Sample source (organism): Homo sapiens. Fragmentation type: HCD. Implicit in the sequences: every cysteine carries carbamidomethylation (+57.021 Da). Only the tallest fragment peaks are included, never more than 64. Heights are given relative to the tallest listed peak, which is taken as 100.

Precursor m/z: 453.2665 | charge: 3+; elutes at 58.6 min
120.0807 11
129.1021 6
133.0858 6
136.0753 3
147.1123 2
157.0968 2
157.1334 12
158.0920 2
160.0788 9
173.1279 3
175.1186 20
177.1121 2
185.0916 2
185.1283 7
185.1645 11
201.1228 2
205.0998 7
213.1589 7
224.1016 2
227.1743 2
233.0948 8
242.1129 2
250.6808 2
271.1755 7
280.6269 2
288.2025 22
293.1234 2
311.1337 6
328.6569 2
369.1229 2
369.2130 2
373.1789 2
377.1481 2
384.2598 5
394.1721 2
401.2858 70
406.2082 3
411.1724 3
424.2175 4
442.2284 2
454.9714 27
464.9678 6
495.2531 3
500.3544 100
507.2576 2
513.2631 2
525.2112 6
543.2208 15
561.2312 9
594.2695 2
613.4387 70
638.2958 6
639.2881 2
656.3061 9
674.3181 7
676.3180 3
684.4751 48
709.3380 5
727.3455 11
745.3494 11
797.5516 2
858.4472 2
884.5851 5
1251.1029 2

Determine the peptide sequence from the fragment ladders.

Precursor at m/z 453.2665 and 3+, hence neutral mass 1356.778 Da.

y ladder (C-terminus first), start = water + proton (19.018):
y1 175.1186: +156.1008 = R
y2 288.2025: +113.0839 = L/I
y3 401.2858: +113.0833 = L/I
y4 500.3544: +99.0686 = V
y5 613.4387: +113.0843 = L/I
y6 684.4751: +71.0364 = A
y7 797.5516: +113.0765 = L/I
y8 884.5851: +87.0335 = S
What is left from the last y ion to MH+: 473.20 = a stretch of undetermined residues

b ladder from the N-terminus, baseline proton = 1.007:
b2 233.0948: +232.0875 = possibly M + T
b4 377.1481: +144.0533 = possibly G + S
b6 561.2312: +184.0831 = possibly P + S
b7 674.3181: +113.0869 = L/I
b8 745.3494: +71.0313 = A

b 377.1481 plus y 884.5851 differs from the neutral mass plus two protons by 97.06 = P

The steps fix {232.0875}{144.0533}PSLALVLLR, where a mass stands for residues that they leave open. Read L as L or I.

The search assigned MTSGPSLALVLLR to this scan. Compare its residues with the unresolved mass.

MT accounts for the 232.0875 gap (calc. 232.088).
SG accounts for the 144.0533 gap (calc. 144.053).
Whole peptide: calculated 1356.780 Da, measured 1356.778.

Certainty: near certain
Assignments: 500.3544 [y4] | 613.4387 [y5] | 401.2858 [y3] | 684.4751 [y6] | 288.2025 [y2] | 175.1186 [y1] | 543.2208 [b6-H2O] | 157.1334 [internal LA-CO] | 745.3494 [b8] | 185.1645 [internal LV-CO] | 727.3455 [b8-H2O] | 561.2312 [b6] | 656.3061 [b7-H2O] | 233.0948 [b2] | 185.1283 [internal LA] | 213.1589 [internal LV] | 674.3181 [b7] | 271.1755 [y2-NH3] | 205.0998 [a2] | 384.2598 [y3-NH3] | 884.5851 [y8] | 173.1279 [internal SL-CO] | 185.0916 [internal PS] | 158.0920 [y1-NH3] | 377.1481 [b4] | 227.1743 [internal LL] | 797.5516 [y7] | 250.6808 [y4(2+)] | 369.2130 [internal PSLA] | 224.1016 [internal SGP-H2O] | 201.1228 [internal SL] | 157.0968 [internal PS-CO] | 242.1129 [internal SGP]